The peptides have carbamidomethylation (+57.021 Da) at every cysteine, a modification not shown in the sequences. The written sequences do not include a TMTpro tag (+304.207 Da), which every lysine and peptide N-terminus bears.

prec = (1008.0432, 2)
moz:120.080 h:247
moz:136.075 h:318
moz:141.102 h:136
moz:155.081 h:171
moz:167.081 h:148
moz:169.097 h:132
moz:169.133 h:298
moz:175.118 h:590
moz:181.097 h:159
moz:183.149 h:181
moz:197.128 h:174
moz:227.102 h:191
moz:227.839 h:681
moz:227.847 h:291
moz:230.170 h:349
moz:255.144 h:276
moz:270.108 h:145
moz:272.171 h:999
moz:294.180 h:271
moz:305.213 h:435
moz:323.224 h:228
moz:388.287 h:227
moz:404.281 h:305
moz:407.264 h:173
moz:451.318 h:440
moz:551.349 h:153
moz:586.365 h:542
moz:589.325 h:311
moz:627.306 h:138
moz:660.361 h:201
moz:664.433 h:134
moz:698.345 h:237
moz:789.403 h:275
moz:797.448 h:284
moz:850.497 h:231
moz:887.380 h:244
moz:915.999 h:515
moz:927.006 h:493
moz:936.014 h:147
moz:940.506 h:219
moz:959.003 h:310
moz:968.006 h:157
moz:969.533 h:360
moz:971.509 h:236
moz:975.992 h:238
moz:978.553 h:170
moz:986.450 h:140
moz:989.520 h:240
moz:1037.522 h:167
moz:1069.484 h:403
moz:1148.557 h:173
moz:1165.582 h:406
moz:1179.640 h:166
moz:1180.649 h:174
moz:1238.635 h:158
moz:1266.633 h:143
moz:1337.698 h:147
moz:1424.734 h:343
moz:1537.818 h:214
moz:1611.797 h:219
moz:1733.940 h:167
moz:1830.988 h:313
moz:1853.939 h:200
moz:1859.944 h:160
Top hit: VFLADQPIEAPEEPR
Certainty: 0.99
Modified residues: only the fixed ones | Chemical formula: C85[13C]7H144N20[15N]2O28 | Calculated mass: 2014.0696 Da | Mass error: +1.1 ppm | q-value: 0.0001 | From protein: Utrophin (UTRN, P46939) | Location: 2625-2639 | Species: Homo sapiens | Stretches of unproven order: A4-D5, P7-E9, P11-E13
Assigned peaks: [(272.17, "y2"), (175.12, "y1"), (305.21, "tag ion"), (1165.58, "y10"), (404.28, "b1"), (255.14, "y2-17"), (120.08, "imm F"), (698.35, "y6"), (850.50, "b5"), (1611.80, "y14"), (1148.56, "y10-17"), (978.55, "b6"), (1037.52, "y9"), (551.35, "b2"), (627.31, "y5"), (664.43, "b3")]

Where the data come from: The sample was sourced from Homo sapiens. The sample: method: TMTpro 18-plex, Orbitrap HCD MS2. Digestion enzyme: trypsin. Tandem mass spectra were obtained by HCD.